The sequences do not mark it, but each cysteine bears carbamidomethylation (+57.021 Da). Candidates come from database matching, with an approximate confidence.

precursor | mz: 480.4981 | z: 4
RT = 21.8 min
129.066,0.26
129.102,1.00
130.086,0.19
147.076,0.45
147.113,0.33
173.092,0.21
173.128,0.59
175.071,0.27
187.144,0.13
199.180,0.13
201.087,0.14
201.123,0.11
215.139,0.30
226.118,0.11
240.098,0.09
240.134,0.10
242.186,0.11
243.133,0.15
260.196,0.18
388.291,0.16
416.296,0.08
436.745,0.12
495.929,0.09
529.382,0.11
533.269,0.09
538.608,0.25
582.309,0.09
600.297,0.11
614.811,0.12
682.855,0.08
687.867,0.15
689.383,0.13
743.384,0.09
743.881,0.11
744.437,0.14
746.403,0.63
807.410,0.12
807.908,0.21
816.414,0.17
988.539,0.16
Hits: {"SSIEQKEENKGGEDKLK": "99%"}
Mods: none; Molecular formula: C79H135N23O32; Cleavages seen: 9 of 16; From protein: 14-3-3 protein epsilon (YWHAE, P62258); Position in protein: 64-80; Species: Homo sapiens; Observed mass: 1917.963 Da; Stretches of unproven order: E4-Q5, K6-E8, N9-K10, G12-D14
What each peak is: 129.102 y1-H2O, 130.086 y1-NH3, 147.076 a2, 147.113 y1, 173.128 internal-SI-CO, 175.071 b2, 201.123 internal-SI, 215.139 internal-IE-CO, 242.186 y2-H2O, 243.133 internal-IE, 260.196 y2, 388.291 y3, 582.309 y15+++, 614.811 y11-H2O++, 687.867 y12++, 689.383 y6, 743.384 y13-NH3++, 743.881 y13-NH3++ isotope, 746.403 y7, 807.410 y14-H2O++, 807.908 y14-NH3++, 816.414 y14++, 988.539 y9

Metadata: Sample organism: Homo sapiens. The sample: clinical group: histologically normal; time: fetal; material: testis; extract: basic reversed-phase peptide fractionation; method: basic reversed-phase fractionation, LTQ Orbitrap Elite; fraction: 19. Fragmentation | HCD.